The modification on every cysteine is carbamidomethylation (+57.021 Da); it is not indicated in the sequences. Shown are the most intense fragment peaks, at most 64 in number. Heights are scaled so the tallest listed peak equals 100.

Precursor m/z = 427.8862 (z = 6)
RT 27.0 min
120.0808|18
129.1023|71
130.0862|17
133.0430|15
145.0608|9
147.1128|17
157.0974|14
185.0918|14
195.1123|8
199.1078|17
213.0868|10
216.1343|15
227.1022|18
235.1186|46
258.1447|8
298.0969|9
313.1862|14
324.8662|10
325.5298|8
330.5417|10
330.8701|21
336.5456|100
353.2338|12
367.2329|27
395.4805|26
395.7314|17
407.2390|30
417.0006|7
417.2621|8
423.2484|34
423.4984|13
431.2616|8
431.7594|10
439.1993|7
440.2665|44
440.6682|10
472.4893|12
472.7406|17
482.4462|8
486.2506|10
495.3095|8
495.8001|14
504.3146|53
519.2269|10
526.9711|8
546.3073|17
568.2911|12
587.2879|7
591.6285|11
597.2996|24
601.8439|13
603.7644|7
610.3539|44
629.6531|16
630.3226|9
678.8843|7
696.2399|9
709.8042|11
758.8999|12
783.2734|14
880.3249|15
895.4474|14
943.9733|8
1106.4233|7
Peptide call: HPSKPEPSGECHPDLRLRGHQK
Certainty: 90%
Close rivals: none found
Modified residues: only the fixed ones | Chemical formula: C108H172N38O33S | Mass error: +2.6 ppm | Intensity explained: 59% | Cleavages seen: 9 of 21 | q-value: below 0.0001 | Protein: Probable histone-binding protein Caf1 (LOC113509042, A0A7E5X604) | Position in protein: 159-180 | Protein's organism: Trichoplusia ni | Stretches of unproven order: H1-P2, S3-E6, G9-E10, P13-D14, L15-Q21
Fragment ions: 129.1023 is y1-H2O, 130.0862 is y1-NH3, 133.0430 is immonium C(cam), 145.0608 is int(SG), 147.1128 is y1, 157.0974 is int(PS-CO), 185.0918 is int(PS), 199.1078 is int(PE-CO), 213.0868 is int(PD), 216.1343 is int(SK), 227.1022 is int(PE), 235.1186 is b2, 258.1447 is y2-NH3, 298.0969 is int(CH), 313.1862 is int(PSK), 336.5456 is y8+++, 407.2390 is y10+++, 495.8001 is y8-NH3++, 504.3146 is y8++, 519.2269 is b14+++, 568.2911 is y14+++, 597.2996 is y15+++, 601.8439 is y10-NH3++, 603.7644 is b11++, 610.3539 is y10++, 629.6531 is y16+++, 678.8843 is y11++, 758.8999 is y12++, 895.4474 is y15++, 943.9733 is y16++

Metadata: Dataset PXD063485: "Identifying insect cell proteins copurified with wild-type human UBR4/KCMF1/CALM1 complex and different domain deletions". Source species: Trichoplusia ni. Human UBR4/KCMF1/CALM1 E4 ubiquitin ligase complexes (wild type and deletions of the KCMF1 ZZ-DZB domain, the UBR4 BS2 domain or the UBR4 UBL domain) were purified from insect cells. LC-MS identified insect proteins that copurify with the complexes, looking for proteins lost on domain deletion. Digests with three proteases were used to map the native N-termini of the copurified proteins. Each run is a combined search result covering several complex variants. Conditions of this sample: strain: High Five cells; material: purified recombinant human UBR4/KCMF1/CALM1 complex with copurified insect proteins; extract: HisTrap affinity and size-exclusion purification. Protein cleavage by trypsin. The measurements used Orbitrap Exploris 480 as the mass spectrometer and HCD for fragmentation.